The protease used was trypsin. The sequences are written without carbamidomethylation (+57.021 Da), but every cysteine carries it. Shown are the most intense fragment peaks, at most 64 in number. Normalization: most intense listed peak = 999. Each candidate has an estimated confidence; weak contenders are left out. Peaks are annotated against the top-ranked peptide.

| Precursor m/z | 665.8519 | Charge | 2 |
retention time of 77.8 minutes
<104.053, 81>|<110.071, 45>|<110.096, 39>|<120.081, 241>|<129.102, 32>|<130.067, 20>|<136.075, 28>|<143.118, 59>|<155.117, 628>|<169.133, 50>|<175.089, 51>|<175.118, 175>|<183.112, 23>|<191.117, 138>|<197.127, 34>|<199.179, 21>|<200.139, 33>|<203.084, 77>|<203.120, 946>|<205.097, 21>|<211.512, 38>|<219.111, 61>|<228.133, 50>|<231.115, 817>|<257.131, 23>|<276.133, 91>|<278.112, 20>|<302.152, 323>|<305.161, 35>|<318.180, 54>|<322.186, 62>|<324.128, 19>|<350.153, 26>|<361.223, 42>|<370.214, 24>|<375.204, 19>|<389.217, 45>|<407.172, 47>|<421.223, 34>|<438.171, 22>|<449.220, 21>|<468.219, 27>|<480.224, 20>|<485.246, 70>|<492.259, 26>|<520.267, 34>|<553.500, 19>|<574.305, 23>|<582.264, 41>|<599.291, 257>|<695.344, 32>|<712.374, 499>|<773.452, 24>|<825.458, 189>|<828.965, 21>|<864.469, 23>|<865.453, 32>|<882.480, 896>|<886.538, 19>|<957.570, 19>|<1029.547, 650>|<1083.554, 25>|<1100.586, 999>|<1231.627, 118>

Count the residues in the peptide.
11 residues long.

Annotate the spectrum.
- 175.118: y1 +R
- 322.186: y2 +F
- 485.246: y3 +Y
- 599.291: y4 +N
- 712.374: y5 +L
- 825.458: y6 +I
- 882.480: y7 +G
- 1029.547: y8 +F
- 1100.586: y9 +A
- 1231.627: y10 +M
- 231.115: b2 +VM
- 302.152: b3 +A
- 449.220: b4 +F
- 305.161: y2-NH3
- 468.219: y3-NH3
- 582.264: y4-NH3
- 695.344: y5-NH3
- 865.453: y7-NH3
- 1083.554: y9-NH3
- 203.120: a2
- 421.223: a4
- 175.089: internal-MA-CO
- 191.117: internal-AF-CO
- 200.139: internal-LN-CO
- 203.084: internal-MA
- 205.097: internal-FG
- 219.111: internal-AF
- 228.133: internal-LN
- 276.133: internal-AFG
- 278.112: internal-NY
- 318.180: internal-FGI
- 350.153: internal-MAF
- 389.217: internal-AFGI
- 407.172: internal-MAFG
- 104.053: imm M
- 120.081: imm F
- 136.075: imm Y

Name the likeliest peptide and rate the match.
VMAFGILNYFR [0.99]

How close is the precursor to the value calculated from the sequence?
We calculate m/z 665.8525, so the error is -0.8 ppm.

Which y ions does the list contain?
y1, y2, y3, y4, y5, y6, y7, y8, y9 and y10.

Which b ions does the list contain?
b2, b3 and b4.

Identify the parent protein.
Voltage-dependent P/Q-type calcium channel subunit alpha-1A (Cacna1a, P97445, Mus musculus), residues 1568 to 1578 (other genes whose proteins hold it: 2).